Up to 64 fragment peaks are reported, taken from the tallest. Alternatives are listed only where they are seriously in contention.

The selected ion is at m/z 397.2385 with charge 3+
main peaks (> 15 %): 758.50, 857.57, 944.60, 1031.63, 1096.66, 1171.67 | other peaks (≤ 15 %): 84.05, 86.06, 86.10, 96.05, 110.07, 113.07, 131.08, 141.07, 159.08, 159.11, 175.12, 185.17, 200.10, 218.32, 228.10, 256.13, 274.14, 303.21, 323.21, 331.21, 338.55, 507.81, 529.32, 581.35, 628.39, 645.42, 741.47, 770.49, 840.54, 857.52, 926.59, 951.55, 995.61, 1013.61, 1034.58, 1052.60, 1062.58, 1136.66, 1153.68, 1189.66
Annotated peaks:
y9	1031.63
y8	944.60
y6	758.50
y7	857.57
a2	131.08
b2	159.08
y1	175.12
y5 2+	323.21
b2-H2O	141.07
y9-NH3 2+	507.81
imm L/I	86.10
y6-NH3	741.47
y5-NH3	628.39
int SSV-H2O	256.13
y8-H2O	926.59
y4-NH3	529.32
b3-H2O	228.10
y7-NH3	840.54
int SSV	274.14
y5	645.42
y2	303.21
Sequences that fit:
1. GTSSVIVSRKR | firm, 99%
Chemical formula: C49H92N18O16
Error: -0.2 ppm
Cleavages seen: 7 of 10
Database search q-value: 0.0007
Protein match: F-box/WD repeat-containing protein 11 (FBXW11, Q9UKB1)
Observed mass: 1188.694 Da

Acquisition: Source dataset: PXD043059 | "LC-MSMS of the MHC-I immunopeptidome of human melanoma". Sample organism: Homo sapiens. Sample details: extract: MHC class I immunoprecipitated peptides. Proteolytic digestion was not part of the sample preparation. MS used: orbitrap.